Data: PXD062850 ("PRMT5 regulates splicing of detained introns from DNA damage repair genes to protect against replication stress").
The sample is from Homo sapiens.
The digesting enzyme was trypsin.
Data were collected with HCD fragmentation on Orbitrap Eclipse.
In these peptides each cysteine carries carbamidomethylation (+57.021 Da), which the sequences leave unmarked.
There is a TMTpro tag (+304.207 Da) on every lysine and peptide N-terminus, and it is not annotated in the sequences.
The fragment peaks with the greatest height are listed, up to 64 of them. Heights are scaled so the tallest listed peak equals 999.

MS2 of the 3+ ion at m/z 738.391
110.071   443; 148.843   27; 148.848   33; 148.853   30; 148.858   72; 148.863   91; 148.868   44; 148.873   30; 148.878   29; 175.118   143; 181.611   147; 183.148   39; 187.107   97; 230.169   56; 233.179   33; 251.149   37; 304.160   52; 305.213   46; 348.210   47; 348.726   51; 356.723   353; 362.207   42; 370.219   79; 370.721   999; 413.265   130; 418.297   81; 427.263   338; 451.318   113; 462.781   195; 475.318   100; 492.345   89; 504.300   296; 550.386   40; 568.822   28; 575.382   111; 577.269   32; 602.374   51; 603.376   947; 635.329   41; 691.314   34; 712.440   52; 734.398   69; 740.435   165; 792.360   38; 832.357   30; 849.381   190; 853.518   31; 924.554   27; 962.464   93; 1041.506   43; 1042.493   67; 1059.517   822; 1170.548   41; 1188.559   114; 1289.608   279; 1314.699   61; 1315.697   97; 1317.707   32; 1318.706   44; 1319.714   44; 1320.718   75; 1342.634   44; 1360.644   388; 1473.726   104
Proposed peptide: LGQHLATEPLGTNSWER
Reliability: very high
PTMs: only the fixed ones
Elemental formula: C91[13C]7H154N26[15N]2O30
Explained intensity: 75%
Bond coverage: 15 of 16
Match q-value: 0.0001
Order not fixed by the main ion series: S14-W15
Assignments: 370.721 b4++ | 603.376 b3 | 1059.517 y9 | 110.071 imm. H | 1360.644 y12 | 427.263 b5++ | 504.300 b7-H2O++ | 1289.608 y11 | 462.781 b6++ | 849.381 y7 | 740.435 b4 | 175.118 y1 | 1188.559 y10 | 575.382 a3 | 1473.726 y13 | 475.318 b2 | 962.464 y8 | 418.297 b1 | 1042.493 y9-NH3 | 712.440 a4 | 304.160 y2 | 305.213 intact tag | 1342.634 y12-H2O | 1041.506 y9-H2O | 362.207 b4-NH3++ | 1170.548 y10-H2O | 792.360 y6 | 251.149 int(HL) | 691.314 y5 | 577.269 y4 | 853.518 b5 | 832.357 y7-NH3 | 568.822 b8-H2O++ | 924.554 b6